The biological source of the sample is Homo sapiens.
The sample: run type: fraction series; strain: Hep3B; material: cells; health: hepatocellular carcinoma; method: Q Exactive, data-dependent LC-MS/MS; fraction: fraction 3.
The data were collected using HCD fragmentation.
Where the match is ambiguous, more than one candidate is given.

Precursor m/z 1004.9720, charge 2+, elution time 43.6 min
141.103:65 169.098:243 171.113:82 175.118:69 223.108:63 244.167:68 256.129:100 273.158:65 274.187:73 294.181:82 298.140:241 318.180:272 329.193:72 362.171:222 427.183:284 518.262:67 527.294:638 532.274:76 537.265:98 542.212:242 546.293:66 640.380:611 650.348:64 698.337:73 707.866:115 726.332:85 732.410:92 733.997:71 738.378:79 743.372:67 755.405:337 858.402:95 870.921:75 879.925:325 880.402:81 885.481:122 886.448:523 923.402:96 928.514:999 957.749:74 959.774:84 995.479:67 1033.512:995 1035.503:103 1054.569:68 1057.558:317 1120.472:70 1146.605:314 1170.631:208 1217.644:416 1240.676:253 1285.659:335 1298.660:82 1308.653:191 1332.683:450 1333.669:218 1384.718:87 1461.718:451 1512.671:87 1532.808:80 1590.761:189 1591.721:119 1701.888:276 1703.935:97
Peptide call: YSPAEEDALFMDLPTGPR, probability 99%
Mods: none
Explained intensity: 53%
Bond coverage: 13 of 17
Observed mass: 2007.929 Da
Residues whose order the peaks leave open: Y1-S2, P3-A4, P14-T15, G16-P17
Fragment assignments: 175.12 y1 | 329.19 y3 | 527.29 y5 | 640.38 y6 | 755.41 y7 | 886.45 y8 | 1033.51 y9 | 1146.61 y10 | 1217.64 y11 | 1332.68 y12 | 1461.72 y13 | 1590.76 y14 | 879.93 y16^2 | 738.38 y7-NH3 | 870.92 y16-H2O^2 | 223.11 a2 | 141.10 internal PA-CO | 169.10 internal PA | 256.13 internal SPA | 298.14 internal PAE | 427.18 internal PAEE | 542.21 internal PAEED